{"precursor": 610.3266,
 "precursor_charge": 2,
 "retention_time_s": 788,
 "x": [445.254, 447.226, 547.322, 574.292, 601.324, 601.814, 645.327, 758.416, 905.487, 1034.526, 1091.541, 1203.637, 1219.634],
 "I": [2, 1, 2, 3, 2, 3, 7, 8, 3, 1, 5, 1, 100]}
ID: KGEFLAEGGGVR
Confidence: 99%
Runners-up: none close
PTMs: none
Calculated monoisotopic mass: 1218.6357 Da
Explained intensity: 97%
Bond coverage: 7 of 11
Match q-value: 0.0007
Observed mass: 1218.639 Da
Cleavage: one end was not made by the enzyme
Fragment matches:
1219.634	p
758.416	y8
645.327	y7
1091.541	y11
574.292	y6
601.814	p-NH3 2+
905.487	y9
445.254	y5
601.324	p-H2O 2+
1034.526	y10
447.226	internal GEFL

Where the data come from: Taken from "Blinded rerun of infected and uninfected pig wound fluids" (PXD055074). The sample was sourced from Sus scrofa domesticus. Conditions of this sample: material: wound fluid from dressing; time: 24 hours post infection (day 1); extract: endogenous peptides (30 kDa filtrate). The protein sample was treated with trypsin for digestion. Acquisition instrument: timsTOF HT.